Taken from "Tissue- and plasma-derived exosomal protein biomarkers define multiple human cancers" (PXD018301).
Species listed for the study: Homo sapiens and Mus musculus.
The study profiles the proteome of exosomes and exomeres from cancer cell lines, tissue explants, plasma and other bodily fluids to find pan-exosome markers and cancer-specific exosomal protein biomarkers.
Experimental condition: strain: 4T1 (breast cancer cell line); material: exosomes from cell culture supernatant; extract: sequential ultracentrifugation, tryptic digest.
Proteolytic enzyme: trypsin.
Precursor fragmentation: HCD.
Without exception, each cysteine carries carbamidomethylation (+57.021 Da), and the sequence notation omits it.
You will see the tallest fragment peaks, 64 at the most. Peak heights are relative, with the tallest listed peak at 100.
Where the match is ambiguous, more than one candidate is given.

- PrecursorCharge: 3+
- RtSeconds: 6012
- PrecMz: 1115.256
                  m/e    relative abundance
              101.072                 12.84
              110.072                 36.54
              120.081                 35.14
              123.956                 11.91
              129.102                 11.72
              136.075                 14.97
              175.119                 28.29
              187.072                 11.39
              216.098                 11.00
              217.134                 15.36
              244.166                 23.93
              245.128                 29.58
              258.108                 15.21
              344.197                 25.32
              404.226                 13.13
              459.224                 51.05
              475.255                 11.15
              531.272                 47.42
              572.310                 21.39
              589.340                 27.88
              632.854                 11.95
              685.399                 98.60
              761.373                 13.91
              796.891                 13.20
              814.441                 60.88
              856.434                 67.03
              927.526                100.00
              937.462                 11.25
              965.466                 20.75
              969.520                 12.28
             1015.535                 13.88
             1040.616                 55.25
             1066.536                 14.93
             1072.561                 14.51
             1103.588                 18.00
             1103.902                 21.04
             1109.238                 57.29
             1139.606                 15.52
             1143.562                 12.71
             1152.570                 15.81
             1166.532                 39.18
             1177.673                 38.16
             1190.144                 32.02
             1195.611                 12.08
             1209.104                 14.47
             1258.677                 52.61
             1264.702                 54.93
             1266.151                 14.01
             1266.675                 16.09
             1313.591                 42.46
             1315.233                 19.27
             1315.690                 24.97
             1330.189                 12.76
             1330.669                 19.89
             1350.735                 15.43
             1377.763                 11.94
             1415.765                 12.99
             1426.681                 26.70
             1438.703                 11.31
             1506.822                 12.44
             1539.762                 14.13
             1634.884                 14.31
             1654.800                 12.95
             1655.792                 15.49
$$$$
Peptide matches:
#1 EGISQEALHTQMLTAVQEISHLIEPLASAAR: fairly high
PTMs: none
Elemental formula: C144H239N41O48S
Monoisotopic mass: 3342.7242 Da
Share of listed intensity explained: 59%
Bond coverage: 20 of 30
From protein: Talin-1 (Tln1, P26039)
Residues: 1691-1721
Measured neutral mass: 3342.746 Da
Peaks accounted for: y9 at 927.526 | y7 at 685.399 | y8 at 814.441 | p-18^3+ at 1109.238 | y10 at 1040.616 | y12 at 1264.702 | y23^2+ at 1258.677 | y11 at 1177.673 | immonium H at 110.072 | y22^2+ at 1190.144 | y1 at 175.119 | y11^2+ at 589.340 | b9 at 965.466 | y24^2+ at 1315.233 | b21^2+ at 1152.570 | y21^2+ at 1139.606 | y25^2+ at 1350.735 | int(QE) at 258.108 | b10 at 1066.536 | b22^2+ at 1209.104 | y15 at 1634.884 | b14 at 1539.762 | b14-18^2+ at 761.373 | y28^3+ at 1015.535 | b15-18^2+ at 796.891 | y4 at 404.226 | immonium Q at 101.072 | b24^2+ at 1330.189 | b21-18^2+ at 1143.562 | y14 at 1506.822 | y12^2+ at 632.854 | b2 at 187.072 | b13 at 1438.703 | y5 at 475.255 | int(SQ) at 216.098